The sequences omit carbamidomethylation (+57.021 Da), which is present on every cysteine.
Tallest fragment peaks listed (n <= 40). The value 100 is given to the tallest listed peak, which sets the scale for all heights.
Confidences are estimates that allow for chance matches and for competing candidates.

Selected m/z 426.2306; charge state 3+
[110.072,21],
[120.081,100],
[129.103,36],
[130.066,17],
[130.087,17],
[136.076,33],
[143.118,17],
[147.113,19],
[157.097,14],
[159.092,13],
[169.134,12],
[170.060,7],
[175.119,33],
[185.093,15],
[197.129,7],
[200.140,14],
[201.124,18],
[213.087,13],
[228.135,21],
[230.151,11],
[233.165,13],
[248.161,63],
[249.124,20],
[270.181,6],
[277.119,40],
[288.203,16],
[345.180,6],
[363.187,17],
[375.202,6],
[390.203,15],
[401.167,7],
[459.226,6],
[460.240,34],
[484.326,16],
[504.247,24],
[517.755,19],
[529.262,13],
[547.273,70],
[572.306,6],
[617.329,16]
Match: FEINLISPDTK - almost certain
Formula: C58H93N13O19
Precursor error: -0.9 ppm
Precursor neutral mass: 1275.670 Da
Peak assignments: [(120.081, "Imm-F"), (129.103, "y_1-H2O"), (130.087, "y_1-NH3"), (147.113, "y_1"), (157.097, "SP-CO internal"), (185.093, "SP internal"), (200.140, "IN-CO internal"), (201.124, "IS internal"), (213.087, "PD internal"), (228.135, "IN internal"), (230.151, "y_2-H2O"), (248.161, "y_2"), (249.124, "a_2"), (277.119, "b_2"), (345.180, "y_3-H2O"), (363.187, "y_3"), (390.203, "b_3"), (401.167, "SPDT internal"), (460.240, "y_4"), (504.247, "b_4"), (529.262, "y_5-H2O"), (547.273, "y_5"), (617.329, "b_5")]

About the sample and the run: Taxonomy: Homo sapiens. Experimental condition: material: kidney tissue; method: LC-MS/MS, Q Exactive HF. Protein cleavage by trypsin. Method used for fragmentation: HCD.